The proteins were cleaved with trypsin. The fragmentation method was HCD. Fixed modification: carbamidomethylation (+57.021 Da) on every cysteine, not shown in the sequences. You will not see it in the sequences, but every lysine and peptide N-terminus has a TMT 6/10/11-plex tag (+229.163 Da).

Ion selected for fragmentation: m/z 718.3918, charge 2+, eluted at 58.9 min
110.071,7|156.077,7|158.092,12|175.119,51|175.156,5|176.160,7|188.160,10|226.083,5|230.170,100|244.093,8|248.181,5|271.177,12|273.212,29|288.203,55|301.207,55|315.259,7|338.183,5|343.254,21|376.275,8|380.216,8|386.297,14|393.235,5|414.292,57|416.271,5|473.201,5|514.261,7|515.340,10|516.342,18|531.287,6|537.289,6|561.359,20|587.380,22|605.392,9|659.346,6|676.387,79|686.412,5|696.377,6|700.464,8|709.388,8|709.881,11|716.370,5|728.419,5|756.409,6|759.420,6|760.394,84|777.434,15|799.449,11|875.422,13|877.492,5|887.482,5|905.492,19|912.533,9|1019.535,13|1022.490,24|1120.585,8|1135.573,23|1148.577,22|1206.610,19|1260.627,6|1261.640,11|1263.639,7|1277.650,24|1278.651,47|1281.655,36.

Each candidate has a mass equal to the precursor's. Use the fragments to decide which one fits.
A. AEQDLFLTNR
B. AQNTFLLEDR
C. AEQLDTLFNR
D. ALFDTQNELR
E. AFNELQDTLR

Chosen: D (ALFDTQNELR).

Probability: 99%
Identified fragments: 158.092 y1-NH3 | 175.119 y1 | 226.083 NE-H2O internal | 230.170 cleaved tag | 244.093 NE internal | 271.177 y2-NH3 | 273.212 a1 | 288.203 y2 | 301.207 b1 | 386.297 a2 | 414.292 b2 | 473.201 TQNE internal | 514.261 y4-NH3 | 531.287 y4 | 561.359 b3 | 659.346 y5 | 676.387 b4 | 709.388 parent-H2O(2+) | 709.881 parent-NH3(2+) | 759.420 b5-H2O | 760.394 y6 | 777.434 b5 | 875.422 y7 | 877.492 a6 | 887.482 b6-H2O | 905.492 b6 | 1019.535 b7 | 1022.490 y8 | 1120.585 a8 | 1135.573 y9 | 1148.577 b8